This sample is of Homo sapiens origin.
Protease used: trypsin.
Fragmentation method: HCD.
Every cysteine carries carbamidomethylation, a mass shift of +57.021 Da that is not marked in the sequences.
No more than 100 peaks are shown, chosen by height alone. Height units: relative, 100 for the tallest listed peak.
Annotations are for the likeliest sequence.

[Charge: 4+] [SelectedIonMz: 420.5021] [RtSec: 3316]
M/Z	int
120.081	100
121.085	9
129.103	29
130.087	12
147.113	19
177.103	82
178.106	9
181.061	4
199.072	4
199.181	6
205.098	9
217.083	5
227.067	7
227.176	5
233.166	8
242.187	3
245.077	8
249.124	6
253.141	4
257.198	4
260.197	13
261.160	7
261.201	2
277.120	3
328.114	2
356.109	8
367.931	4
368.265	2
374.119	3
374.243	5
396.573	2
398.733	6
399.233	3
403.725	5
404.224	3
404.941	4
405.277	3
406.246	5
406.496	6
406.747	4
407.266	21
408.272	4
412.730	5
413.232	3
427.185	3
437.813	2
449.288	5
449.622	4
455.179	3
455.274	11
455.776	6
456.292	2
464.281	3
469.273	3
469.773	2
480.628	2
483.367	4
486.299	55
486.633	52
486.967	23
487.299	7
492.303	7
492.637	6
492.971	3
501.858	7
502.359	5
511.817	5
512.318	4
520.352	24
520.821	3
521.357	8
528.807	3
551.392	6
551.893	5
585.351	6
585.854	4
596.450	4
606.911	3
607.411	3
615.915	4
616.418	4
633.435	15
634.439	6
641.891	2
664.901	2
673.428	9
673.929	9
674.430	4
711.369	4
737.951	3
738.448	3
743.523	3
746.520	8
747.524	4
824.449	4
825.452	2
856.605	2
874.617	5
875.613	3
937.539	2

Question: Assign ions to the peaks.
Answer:
147.113,y1 +K
260.197,y2 +L
407.266,y3 +F
520.352,y4 +L
633.435,y5 +L
746.520,y6 +L
874.617,y7 +K
437.813,y7^2
501.858,y8^2 +K
551.392,y9^2 +V
367.931,y9^3
615.915,y10^2 +E
673.428,y11^2 +D
449.288,y11^3
737.951,y12^2 +E
492.303,y12^3
406.246,y13^4 +F
205.098,b2 +GF
129.103,y1-H2O
130.087,y1-NH3
242.187,y2-H2O
606.911,y10-H2O^2
177.103,a2
199.181,int. LL-CO
217.083,int. ED-CO
227.067,int. ED-H2O
227.176,int. LL
233.166,int. LF-CO
245.077,int. ED
249.124,int. FE-CO
257.198,int. KK
261.160,int. LF
277.120,int. FE
356.109,int. EDE-H2O
374.119,int. EDE
374.243,int. LLF
483.367,int. KKLL
120.081,immonium F
121.085,immonium F isotope
178.106,a2 isotope
261.201,y2 isotope
368.265,y9^3 isotope
406.496,y13^4 isotope
406.747,y13^4 2nd isotope
408.272,y3 isotope
449.622,y11^3 isotope
492.637,y12^3 isotope
492.971,y12^3 2nd isotope
502.359,y8^2 isotope
521.357,y4 isotope
551.893,y9^2 isotope
607.411,y10-H2O^2 isotope
616.418,y10^2 isotope
634.439,y5 isotope
673.929,y11^2 isotope
674.430,y11^2 2nd isotope
738.448,y12^2 isotope
747.524,y6 isotope
875.613,y7 isotope

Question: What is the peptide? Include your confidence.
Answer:
1. GFEDEVKKLLLFLK - 99%